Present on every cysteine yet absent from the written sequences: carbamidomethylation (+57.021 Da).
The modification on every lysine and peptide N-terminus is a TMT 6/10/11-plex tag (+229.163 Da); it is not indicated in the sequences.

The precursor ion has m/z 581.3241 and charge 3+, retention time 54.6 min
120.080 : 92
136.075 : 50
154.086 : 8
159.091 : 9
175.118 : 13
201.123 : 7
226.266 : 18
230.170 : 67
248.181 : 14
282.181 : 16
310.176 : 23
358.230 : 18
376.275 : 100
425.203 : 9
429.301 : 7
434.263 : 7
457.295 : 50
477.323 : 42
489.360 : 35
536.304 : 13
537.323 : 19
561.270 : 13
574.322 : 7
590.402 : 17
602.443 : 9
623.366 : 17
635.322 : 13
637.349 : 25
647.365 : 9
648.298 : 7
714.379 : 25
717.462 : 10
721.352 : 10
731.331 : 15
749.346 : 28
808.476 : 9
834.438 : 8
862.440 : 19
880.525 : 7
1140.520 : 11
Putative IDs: {"SEDSTIYDLLK": "99%"}
Modified residues: only the fixed ones; Calculated mass: 1740.9551 Da; Matched intensity: 44%; Backbone bonds with an ion: 8 of 10; Protein: Rho guanine nucleotide exchange factor 10 (ARHGEF10, O15013); Protein's organism: Homo sapiens; Neutral mass: 1740.950 Da
Peaks accounted for: 136.075: immonium Y, 230.170: tag ion, 376.275: y1, 489.360: y2, 561.270: b3, 602.443: y3, 648.298: b4, 717.462: y4, 721.352: a5, 731.331: b5-H2O, 749.346: b5, 834.438: a6, 862.440: b6, 880.525: y5, 1140.520: b8

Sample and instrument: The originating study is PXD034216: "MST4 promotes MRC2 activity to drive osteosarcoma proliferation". The material is from Homo sapiens. Experimental condition: strain: SaOS-2; material: osteosarcoma cells; tmt mix: MST4 overexpression and empty vector control, three replicates each. The sample was digested using trypsin. Acquired on Orbitrap Fusion with HCD.